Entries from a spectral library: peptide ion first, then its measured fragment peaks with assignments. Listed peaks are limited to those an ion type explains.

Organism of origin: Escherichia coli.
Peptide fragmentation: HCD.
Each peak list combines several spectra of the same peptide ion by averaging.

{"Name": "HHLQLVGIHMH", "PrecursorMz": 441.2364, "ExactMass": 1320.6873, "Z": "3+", "ions": [[101.071, 13, "Q immonium"], [104.053, 6, "M immonium"], [110.072, 100, "H immonium"], [138.066, 4, "b(2)^2"], [156.077, 32, "y(1)"], [258.638, 23, "b(4)^2"], [269.107, 20, "y(2)-H2O"], [275.125, 33, "b(2)"], [287.117, 17, "y(2)"], [308.172, 39, "int(GIH)"], [370.199, 19, "b(3)-H2O"], [379.208, 6, "int(HLQ)"], [388.209, 11, "b(3)"], [407.239, 6, "int(VGIH)"], [424.176, 16, "y(3)"], [439.212, 12, "int(GIHM)"], [516.268, 40, "b(4)"], [594.281, 21, "y(5)"], [601.356, 5, "a(5)"], [629.352, 17, "b(5)"], [693.350, 8, "y(6)"]]}
Confidence: 99%

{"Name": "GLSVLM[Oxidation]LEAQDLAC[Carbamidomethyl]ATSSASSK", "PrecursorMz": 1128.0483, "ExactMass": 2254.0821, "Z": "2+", "ions": [[129.102, 58, "y(1)-H2O"], [130.086, 27, "y(1)-NH3"], [143.118, 37, "a(2)"], [147.113, 50, "y(1)"], [159.113, 28, "int(SV-CO)"], [171.113, 51, "b(2)"], [187.108, 22, "int(SV)"], [201.124, 26, "int(LS)"], [213.160, 15, "int(VL)"], [234.145, 43, "y(2)"], [240.135, 95, "b(3)-H2O"], [244.096, 18, "int(QD)"], [258.145, 91, "b(3)"], [321.177, 66, "y(3)"], [329.219, 23, "a(4)"], [339.203, 100, "b(4)-H2O"], [357.214, 36, "b(4)"], [360.196, 18, "int(VLM[Oxidation])"], [374.210, 29, "y(4)-H2O"], [390.169, 31, "int(M[Oxidation]LE)"], [392.214, 42, "y(4)"], [442.303, 18, "a(5)"], [447.228, 19, "int(SVLM[Oxidation])"], [452.287, 17, "b(5)-H2O"], [470.297, 15, "b(5)"], [479.246, 56, "y(5)"], [553.337, 32, "b(6)-CH4SO"], [566.278, 83, "y(6)"], [589.341, 17, "a(6)"], [599.324, 33, "b(6)-H2O"], [617.332, 17, "b(6)"], [666.422, 22, "b(7)-CH4SO"], [667.326, 88, "y(7)"], [738.362, 64, "y(8)"], [795.465, 19, "b(8)-CH4SO"], [898.392, 100, "y(9)"], [969.430, 88, "y(10)"], [1082.516, 56, "y(11)"], [1197.545, 68, "y(12)"], [1308.576, 28, "y(13)-NH3"], [1325.601, 39, "y(13)"], [1396.639, 83, "y(14)"], [1525.685, 58, "y(15)"], [1638.766, 39, "y(16)"]]}
Confidence: 99%